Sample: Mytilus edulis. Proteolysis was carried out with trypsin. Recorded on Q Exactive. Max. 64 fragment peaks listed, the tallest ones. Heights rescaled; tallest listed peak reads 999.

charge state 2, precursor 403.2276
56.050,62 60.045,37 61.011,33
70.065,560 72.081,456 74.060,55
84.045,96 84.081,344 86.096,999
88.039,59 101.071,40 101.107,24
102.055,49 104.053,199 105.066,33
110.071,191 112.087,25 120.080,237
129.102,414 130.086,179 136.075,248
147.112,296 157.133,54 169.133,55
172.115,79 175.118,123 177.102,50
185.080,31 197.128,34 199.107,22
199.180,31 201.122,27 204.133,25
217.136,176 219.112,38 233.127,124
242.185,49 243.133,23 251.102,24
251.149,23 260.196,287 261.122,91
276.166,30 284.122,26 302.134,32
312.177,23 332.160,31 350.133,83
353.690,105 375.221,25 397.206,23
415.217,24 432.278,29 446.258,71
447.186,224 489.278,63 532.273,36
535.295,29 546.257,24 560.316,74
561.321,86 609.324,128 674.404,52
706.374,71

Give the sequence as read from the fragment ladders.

Precursor: m/z 403.2276; charge: 2+; neutral mass: 804.441 Da.

y ladder (C-terminus first), start = water + proton (19.018):
y1 147.112: +128.094 = K
y2 260.196: +113.084 = L/I
y3 375.221: +115.025 = D
y4 446.258: +71.037 = A
y5 609.324: +163.066 = Y
y6 706.374: +97.050 = P
From the final y ion to the whole peptide (MH+): 99.07 = V

b ions in order from the N-terminus, measured from a proton (1.007):
b2 197.128: +196.121 = a gap consistent with P + V
b ion 546.257: +349.129 = a gap consistent with W + Y
What remains between the final b ion and the whole peptide (MH+, less water)? 241.18 = a gap consistent with K + L/I

We match the spectrum to VPYADLK, calculated mass 804.438 Da. Note that the steps do not separate L from I.

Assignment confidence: 0.99
Peak assignments: P immonium at 70.065, V immonium at 72.081, K-NH3 immonium at 84.081, L/I immonium at 86.096, D immonium at 88.039, K immonium at 101.107, y1-H2O+ at 129.102, y1-NH3+ at 130.086, Y immonium at 136.075, y1+ at 147.112, a2+ at 169.133, b2+ at 197.128, PY-CO internal at 233.127, y2-H2O+ at 242.185, y2+ at 260.196, PY internal at 261.122, PYA internal at 332.160, YAD internal at 350.133, y6++ at 353.690, y3+ at 375.221, y4+ at 446.258, PYAD internal at 447.186, b5+ at 546.257, y5+ at 609.324, y6+ at 706.374